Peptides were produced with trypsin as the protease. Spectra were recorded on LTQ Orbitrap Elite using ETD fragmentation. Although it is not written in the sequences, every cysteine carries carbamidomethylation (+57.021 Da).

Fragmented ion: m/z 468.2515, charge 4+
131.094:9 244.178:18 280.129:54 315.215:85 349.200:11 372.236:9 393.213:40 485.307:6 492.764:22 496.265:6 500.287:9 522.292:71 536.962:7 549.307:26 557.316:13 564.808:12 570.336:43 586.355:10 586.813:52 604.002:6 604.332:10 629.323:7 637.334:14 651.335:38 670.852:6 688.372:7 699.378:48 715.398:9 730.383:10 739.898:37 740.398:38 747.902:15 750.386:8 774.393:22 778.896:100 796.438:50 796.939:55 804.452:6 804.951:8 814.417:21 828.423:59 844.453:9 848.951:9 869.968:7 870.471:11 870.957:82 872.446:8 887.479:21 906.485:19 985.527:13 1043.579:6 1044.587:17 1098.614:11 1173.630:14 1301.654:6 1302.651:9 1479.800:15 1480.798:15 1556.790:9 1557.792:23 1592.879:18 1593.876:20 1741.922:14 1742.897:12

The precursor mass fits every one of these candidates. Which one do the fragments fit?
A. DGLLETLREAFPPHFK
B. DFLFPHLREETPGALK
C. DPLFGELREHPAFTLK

B (DFLFPHLREETPGALK).

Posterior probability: 0.99
Fragment matches:
y5	485.307
y6	586.355
y7	715.398
z1	131.094
z2	244.178
z3	315.215
z4	372.236
z6	570.336
z7	699.378
z8	828.423
z9++	492.764
z10++	549.307
z13++	739.898
z14++	796.438
z15++	869.968
c2	280.129
c3	393.213
c5	637.334
c6	774.393
c7	887.479
c8	1043.579
c8++	522.292
c9++	586.813
c10	1301.654
c10++	651.335
c12++	750.386
c13	1556.790
c13++	778.896
c14++	814.417
c15++	870.957
z9+H	985.527
z10+H	1098.614
z13+H	1479.800
z14+H	1592.879
z13++ isotope	740.398
z14++ isotope	796.939
z15++ isotope	870.471
c10 isotope	1302.651
z13+H isotope	1480.798
z14+H isotope	1593.876